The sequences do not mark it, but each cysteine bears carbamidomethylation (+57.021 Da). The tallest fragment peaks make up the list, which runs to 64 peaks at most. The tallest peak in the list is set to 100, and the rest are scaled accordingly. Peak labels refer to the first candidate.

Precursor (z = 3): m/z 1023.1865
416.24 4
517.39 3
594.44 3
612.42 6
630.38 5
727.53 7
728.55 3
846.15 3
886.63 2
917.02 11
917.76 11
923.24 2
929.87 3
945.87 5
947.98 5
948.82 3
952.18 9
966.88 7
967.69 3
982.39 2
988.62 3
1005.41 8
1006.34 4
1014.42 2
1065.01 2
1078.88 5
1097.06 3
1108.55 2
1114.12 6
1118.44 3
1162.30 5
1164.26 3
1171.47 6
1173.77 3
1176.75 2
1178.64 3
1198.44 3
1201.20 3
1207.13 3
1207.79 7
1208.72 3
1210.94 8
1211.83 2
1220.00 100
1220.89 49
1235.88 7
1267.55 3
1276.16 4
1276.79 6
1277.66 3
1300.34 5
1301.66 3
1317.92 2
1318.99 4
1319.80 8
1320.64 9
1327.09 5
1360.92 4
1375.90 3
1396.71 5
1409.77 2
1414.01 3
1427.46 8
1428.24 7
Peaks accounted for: y4 (416.24), y11 (1173.77), y12 (1301.66), y17 2+ (917.02), y24 2+ (1319.80), y26 2+ (1427.46), y26 3+ (952.18), b11 (1235.88), b9 or b18-NH3 2+ (1005.41), b22-H2O 2+ or y22-H2O 2+ (1210.94), y22 2+ or b22 2+ (1220.00)
Peptide call: TLSQSLPDYMVPAHLIQMDSLPLTPN(deam)GK
Assignment confidence: moderate, 70%

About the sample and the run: Species sampled: Bacillus subtilis subsp. subtilis str. 168. Recorded for this sample: strain: 168 trp+; material: cells (intracellular proteins); extract: Lys-C digest; method: LTQ Orbitrap Elite, CID. Peptides were fragmented with CID. Fragment m/z values are accurate only to about 0.5.